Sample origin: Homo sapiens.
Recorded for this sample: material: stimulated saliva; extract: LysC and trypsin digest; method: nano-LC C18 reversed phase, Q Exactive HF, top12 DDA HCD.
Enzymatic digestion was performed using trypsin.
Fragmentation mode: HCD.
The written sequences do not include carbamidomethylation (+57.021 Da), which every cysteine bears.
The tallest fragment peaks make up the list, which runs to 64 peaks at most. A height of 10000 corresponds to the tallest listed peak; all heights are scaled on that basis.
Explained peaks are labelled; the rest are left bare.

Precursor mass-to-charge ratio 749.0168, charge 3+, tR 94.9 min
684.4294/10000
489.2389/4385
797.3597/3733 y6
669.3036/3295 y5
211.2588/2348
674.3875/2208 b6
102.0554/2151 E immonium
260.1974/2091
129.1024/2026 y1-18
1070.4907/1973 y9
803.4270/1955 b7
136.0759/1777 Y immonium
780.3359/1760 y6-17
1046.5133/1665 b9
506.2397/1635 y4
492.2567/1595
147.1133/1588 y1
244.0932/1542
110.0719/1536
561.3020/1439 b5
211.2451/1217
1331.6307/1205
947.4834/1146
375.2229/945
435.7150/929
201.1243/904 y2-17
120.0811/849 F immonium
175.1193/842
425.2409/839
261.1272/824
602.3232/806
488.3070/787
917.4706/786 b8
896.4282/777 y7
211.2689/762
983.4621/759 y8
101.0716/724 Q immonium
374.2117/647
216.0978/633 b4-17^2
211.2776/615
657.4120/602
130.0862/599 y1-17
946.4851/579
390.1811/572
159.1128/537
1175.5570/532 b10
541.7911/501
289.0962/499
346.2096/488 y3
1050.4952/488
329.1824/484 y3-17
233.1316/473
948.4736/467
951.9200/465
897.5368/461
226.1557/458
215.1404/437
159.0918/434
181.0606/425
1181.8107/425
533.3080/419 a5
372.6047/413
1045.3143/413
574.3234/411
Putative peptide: KGDFLLQ[Deamidated]NEESSVQYCQAK - highly likely; or KGDFLLQN[Deamidated]EESSVQYCQAK - less likely
The doubt is over which residue is modified.
Modified residues: deamidation on Q7
Chemical formula: C96H149N25O35S
Precursor error: -3.7 ppm
Cleavages seen: 13 of 18
Protein: Guanylate-binding protein 6 (GBP6, Q6ZN66)
Species: Homo sapiens
Precursor neutral mass: 2244.029 Da